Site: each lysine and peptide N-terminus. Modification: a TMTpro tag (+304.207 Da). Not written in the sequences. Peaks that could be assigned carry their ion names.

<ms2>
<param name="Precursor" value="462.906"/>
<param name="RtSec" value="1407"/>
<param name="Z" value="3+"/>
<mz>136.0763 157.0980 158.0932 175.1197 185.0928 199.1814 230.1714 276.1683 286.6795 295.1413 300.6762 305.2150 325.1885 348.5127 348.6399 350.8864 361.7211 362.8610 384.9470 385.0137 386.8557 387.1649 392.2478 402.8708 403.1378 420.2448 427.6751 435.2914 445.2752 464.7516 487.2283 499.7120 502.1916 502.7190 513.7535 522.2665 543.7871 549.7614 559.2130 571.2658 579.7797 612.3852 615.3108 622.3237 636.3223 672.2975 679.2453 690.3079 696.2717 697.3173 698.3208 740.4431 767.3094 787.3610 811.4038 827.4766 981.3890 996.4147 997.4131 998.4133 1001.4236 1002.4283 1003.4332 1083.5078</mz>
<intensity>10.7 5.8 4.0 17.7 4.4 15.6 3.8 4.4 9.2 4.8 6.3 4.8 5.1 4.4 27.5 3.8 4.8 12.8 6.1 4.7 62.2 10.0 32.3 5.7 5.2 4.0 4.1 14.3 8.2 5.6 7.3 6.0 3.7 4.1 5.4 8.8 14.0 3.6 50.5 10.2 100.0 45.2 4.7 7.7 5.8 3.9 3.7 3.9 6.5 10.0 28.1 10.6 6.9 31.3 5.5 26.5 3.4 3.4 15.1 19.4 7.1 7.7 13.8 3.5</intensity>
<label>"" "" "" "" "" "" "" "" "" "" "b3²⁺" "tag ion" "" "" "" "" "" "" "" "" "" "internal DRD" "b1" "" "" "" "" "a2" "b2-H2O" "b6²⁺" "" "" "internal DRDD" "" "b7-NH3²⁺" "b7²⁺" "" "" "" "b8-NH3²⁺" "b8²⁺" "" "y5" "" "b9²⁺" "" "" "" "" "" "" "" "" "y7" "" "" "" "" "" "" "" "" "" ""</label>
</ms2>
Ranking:
1. SAHGDRDDLP	near certain, 99%
Mods: only the fixed ones
Theoretical neutral mass: 1385.6860 Da
Matched intensity: 31%
Cleavages seen: 7 of 9

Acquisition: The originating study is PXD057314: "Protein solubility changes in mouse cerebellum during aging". Derived from Mus musculus. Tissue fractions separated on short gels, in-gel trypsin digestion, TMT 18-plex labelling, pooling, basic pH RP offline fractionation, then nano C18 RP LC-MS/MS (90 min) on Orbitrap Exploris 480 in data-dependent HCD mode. Sample details: run type: fraction series; material: cerebellum; fraction: 20. The sample was digested using trypsin. Fragmentation: HCD; instrument: Orbitrap Exploris 480.